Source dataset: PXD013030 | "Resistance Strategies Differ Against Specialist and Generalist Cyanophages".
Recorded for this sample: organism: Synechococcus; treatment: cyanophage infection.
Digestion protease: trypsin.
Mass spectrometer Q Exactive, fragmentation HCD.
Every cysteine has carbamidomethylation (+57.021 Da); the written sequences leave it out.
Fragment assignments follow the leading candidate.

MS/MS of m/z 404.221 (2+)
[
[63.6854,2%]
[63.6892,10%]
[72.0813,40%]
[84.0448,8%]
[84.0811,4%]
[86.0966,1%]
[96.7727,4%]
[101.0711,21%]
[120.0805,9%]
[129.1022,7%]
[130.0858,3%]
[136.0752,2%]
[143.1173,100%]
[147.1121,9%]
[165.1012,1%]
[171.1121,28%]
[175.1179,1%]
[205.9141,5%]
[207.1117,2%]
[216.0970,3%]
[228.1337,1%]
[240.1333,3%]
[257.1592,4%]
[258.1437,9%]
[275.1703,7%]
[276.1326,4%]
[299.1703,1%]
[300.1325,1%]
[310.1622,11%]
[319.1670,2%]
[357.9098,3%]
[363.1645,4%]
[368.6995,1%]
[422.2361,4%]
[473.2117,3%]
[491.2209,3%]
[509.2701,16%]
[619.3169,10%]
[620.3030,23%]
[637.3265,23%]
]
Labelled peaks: 147.1121 (y1+) | 275.1703 (y2+) | 422.2361 (y3+) | 509.2701 (y4+) | 637.3265 (y5+) | 319.1670 (y5++) | 368.6995 (y6++) | 171.1121 (b2+) | 299.1703 (b3+) | 129.1022 (y1-H2O+) | 130.0858 (y1-NH3+) | 257.1592 (y2-H2O+) | 258.1437 (y2-NH3+) | 619.3169 (y5-H2O+) | 620.3030 (y5-NH3+) | 310.1622 (y5-H2O++) | 143.1173 (a2+) | 216.0970 (int QS) | 228.1337 (int VQ) | 276.1326 (int FQ) | 363.1645 (int QSF) | 491.2209 (int QSFQ) | 72.0813 (Imm-V) | 84.0448 (Imm-Q-NH3) | 84.0811 (Imm-K-NH3) | 101.0711 (Imm-Q) | 120.0805 (Imm-F)
Rank 1: AVQSFQK
Match confidence: very strong
PTMs: none; Monoisotopic mass: 806.4287 Da; Intensity explained: 90%; Backbone bonds with an ion: 6 of 6; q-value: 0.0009; Residues whose order the peaks leave open: none